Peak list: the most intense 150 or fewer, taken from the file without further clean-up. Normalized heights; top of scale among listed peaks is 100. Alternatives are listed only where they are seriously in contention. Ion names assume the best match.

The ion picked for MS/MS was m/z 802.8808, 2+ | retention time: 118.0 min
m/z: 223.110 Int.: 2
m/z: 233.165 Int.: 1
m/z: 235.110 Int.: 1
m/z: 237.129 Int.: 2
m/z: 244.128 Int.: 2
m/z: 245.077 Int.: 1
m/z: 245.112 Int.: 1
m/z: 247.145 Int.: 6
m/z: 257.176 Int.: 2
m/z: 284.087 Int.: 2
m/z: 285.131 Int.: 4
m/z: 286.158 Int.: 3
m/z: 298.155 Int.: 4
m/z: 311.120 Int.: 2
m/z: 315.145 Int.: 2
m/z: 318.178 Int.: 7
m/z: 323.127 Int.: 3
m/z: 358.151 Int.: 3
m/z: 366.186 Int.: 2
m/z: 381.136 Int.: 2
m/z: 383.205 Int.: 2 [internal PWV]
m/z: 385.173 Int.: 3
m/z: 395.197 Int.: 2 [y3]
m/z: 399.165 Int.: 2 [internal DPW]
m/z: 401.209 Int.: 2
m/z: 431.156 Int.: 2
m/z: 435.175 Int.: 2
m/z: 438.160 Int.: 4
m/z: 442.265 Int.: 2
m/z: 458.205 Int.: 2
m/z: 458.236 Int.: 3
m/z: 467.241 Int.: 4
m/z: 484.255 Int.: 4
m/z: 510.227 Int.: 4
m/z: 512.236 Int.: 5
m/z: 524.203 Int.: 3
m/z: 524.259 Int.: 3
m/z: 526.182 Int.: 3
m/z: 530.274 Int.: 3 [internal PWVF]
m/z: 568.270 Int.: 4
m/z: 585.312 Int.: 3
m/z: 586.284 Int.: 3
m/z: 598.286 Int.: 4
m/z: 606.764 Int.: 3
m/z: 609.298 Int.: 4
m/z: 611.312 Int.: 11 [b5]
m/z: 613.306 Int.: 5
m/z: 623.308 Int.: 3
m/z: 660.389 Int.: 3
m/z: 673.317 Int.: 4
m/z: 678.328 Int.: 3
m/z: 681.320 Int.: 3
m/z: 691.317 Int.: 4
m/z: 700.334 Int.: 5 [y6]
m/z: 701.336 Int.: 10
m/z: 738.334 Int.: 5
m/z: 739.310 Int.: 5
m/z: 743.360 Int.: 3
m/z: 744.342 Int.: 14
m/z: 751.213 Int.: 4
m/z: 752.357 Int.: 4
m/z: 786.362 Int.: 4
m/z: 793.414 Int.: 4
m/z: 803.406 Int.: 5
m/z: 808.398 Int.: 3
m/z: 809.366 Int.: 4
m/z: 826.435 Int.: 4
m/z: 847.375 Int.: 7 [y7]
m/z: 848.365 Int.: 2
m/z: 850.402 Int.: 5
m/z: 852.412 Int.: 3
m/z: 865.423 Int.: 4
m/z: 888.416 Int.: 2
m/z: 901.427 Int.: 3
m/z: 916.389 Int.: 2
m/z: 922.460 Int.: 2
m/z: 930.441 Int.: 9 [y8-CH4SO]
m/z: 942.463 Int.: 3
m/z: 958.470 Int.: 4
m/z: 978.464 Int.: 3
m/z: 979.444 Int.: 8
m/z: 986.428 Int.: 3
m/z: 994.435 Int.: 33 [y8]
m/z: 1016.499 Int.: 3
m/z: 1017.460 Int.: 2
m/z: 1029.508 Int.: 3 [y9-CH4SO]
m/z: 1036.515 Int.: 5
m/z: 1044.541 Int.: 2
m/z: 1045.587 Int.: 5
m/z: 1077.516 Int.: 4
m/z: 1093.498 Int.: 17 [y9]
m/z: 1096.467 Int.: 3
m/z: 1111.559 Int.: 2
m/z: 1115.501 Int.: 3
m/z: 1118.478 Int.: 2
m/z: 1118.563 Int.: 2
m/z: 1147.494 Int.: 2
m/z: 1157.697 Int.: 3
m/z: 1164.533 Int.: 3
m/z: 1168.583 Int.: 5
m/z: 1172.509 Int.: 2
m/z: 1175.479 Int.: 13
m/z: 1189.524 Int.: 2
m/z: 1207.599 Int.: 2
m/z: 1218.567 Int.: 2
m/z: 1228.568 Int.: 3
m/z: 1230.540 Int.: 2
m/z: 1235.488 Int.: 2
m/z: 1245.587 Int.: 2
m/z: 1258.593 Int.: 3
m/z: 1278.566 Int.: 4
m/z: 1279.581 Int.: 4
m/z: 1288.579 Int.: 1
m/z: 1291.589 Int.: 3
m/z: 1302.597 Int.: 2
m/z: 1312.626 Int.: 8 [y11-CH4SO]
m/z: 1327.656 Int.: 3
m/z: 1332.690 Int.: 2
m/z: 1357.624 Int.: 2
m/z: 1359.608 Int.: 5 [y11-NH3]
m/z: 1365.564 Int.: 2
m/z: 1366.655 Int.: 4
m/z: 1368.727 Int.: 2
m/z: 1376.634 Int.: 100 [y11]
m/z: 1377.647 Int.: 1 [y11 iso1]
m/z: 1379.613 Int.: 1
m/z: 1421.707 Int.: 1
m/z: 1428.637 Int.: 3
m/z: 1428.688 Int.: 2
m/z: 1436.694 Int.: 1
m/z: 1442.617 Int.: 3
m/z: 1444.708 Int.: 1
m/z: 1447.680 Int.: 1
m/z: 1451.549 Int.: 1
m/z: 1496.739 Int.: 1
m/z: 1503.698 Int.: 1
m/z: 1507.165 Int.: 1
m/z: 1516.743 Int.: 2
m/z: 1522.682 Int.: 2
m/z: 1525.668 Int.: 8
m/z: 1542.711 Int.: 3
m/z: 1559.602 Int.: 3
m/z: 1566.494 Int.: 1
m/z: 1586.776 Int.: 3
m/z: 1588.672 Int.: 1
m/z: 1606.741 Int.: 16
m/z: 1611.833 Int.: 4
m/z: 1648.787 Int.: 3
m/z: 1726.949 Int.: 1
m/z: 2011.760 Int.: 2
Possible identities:
1. LDPWVFM[+15.9949]FSAGYR [highly likely]
Modifications: oxidation on M7
Monoisotopic mass: 1603.7493 Da
Precursor mass error: -1.4 ppm
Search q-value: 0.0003
Protein: Outer membrane protein W (ompW, P0A915)
Location: 199-211

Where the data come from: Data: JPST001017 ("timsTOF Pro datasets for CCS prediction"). This one is from Escherichia coli. Sample conditions: run type: fraction series; extract: tryptic digest, SCX StageTip fractionation; fraction: SCX fraction 1. Proteolysis: trypsin. The spectra were recorded on timsTOF Pro.